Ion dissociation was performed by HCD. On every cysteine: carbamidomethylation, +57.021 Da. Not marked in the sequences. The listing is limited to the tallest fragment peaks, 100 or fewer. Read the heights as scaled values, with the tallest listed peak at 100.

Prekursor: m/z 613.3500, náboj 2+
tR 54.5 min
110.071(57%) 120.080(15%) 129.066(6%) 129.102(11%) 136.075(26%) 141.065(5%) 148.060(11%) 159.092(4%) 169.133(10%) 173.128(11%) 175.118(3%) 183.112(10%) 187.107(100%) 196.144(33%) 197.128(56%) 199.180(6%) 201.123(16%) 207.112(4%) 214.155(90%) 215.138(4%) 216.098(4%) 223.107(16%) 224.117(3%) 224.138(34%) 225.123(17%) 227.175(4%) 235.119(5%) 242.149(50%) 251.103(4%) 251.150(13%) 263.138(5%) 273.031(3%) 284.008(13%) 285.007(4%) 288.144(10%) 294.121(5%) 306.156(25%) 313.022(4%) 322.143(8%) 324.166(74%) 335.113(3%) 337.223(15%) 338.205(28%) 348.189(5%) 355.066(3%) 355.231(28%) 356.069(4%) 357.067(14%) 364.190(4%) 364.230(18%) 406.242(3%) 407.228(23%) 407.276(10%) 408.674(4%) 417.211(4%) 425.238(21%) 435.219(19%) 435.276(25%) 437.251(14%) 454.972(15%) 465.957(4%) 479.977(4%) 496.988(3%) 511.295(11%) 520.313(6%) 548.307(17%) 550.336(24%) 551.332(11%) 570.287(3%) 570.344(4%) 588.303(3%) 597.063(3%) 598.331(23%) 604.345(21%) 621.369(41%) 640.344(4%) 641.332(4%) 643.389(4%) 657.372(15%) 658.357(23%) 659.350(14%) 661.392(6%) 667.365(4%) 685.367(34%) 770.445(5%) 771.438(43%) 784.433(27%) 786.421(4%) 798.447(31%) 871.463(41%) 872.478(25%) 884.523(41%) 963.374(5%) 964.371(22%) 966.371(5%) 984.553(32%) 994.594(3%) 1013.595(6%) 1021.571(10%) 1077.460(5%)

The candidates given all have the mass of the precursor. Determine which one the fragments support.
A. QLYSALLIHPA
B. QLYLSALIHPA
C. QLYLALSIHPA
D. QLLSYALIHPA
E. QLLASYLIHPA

Answer: D, QLLSYALIHPA.

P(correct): 0.99
Assignments:
* 110.071 = imm H
* 136.075 = imm Y
* 173.128 = int. LS-CO
* 183.112 = int. LS-H2O
* 187.107 = y2
* 199.180 = int. LL-CO
* 201.123 = int. LS
* 214.155 = a2
* 223.107 = int. SY-CO
* 224.138 = b2-H2O
* 225.123 = b2-NH3
* 227.175 = int. LL
* 235.119 = int. HP
* 242.149 = b2
* 251.103 = int. SY
* 251.150 = int. IH
* 306.156 = y3-H2O
* 324.166 = y3
* 337.223 = b3-H2O
* 338.205 = b3-NH3
* 348.189 = int. YAL
* 355.231 = b3
* 425.238 = b4-NH3
* 435.219 = int. LSYA
* 437.251 = y4
* 511.295 = b9-H2O++
* 550.336 = y5
* 588.303 = b5-NH3
* 604.345 = precursor-H2O++
* 621.369 = y6
* 658.357 = b6-H2O
* 771.438 = b7-H2O
* 784.433 = y7
* 871.463 = y8
* 884.523 = b8-H2O
* 984.553 = y9
* 1021.571 = b9-H2O